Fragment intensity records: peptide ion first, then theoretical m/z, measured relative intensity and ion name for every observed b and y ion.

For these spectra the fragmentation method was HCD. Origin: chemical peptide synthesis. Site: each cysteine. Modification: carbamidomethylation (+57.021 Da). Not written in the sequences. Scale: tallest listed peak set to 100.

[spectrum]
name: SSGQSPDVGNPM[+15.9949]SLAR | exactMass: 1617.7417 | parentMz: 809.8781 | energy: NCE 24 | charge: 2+
#m/e  RelativeIntensity  Annotation
175.071  8  b2
175.119  8  y1
232.093  1  b3
246.156  12  y2
359.240  3  y3
360.151  22  b4
446.272  6  y4
447.183  44  b5
544.236  1  b6
586.790  39  y11++
593.308  1  y5
630.306  26  y12++
659.263  5  b7
690.360  48  y6
694.335  5  y13++
722.846  16  y14++
758.332  24  b8
766.362  3  y15++
804.403  13  y7
815.353  4  b9
861.425  65  y8
929.396  14  b10
960.493  10  y9
1075.520  6  y10
1172.573  100  y11
1259.605  33  y12
1373.600  2  b14
1444.637  2  b15

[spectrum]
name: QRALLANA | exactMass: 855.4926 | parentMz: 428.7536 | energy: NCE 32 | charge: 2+
#m/e  RelativeIntensity  Annotation
204.098  21  y2
235.148  5  b4++
275.135  3  y3
285.167  7  b2
291.690  4  b5++
327.208  1  b6++
356.204  13  b3
469.288  83  b4
582.372  100  b5
653.409  74  b6
767.452  11  b7

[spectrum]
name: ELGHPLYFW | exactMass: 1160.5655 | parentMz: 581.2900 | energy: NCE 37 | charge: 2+
#m/e  RelativeIntensity  Annotation
205.097  100  y1
352.166  29  y2
437.214  44  b4
534.267  8  b5
647.351  28  b6
810.414  23  b7
957.483  7  b8

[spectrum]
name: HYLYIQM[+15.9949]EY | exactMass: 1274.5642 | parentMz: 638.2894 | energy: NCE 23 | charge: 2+
#m/e  RelativeIntensity  Annotation
182.081  33  y1
301.130  14  b2
311.124  19  y2
345.684  3  b5++
409.713  20  b6++
414.214  16  b3
458.159  47  y3
483.231  77  b7++
547.752  27  b8++
577.277  39  b4
586.218  26  y4
690.361  79  b5
699.302  9  y5
818.420  100  b6
862.365  5  y6
965.455  55  b7
1094.498  46  b8

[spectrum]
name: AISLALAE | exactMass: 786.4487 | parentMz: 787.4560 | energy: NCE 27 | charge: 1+
#m/e  RelativeIntensity  Annotation
148.060  4  y1
185.128  8  b2
219.098  6  y2
272.160  17  b3
332.182  7  y3
385.245  22  b4
403.219  15  y4
456.282  100  b5
516.303  4  y5
569.366  37  b6
603.335  8  y6
640.403  23  b7

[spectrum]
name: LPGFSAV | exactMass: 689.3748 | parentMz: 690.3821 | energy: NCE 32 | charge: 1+
#m/e  RelativeIntensity  Annotation
118.086  2  y1
189.123  6  y2
211.144  22  b2
268.166  27  b3
276.155  4  y3
415.234  29  b4
423.224  4  y4
502.266  16  b5
573.303  19  b6
577.298  100  y6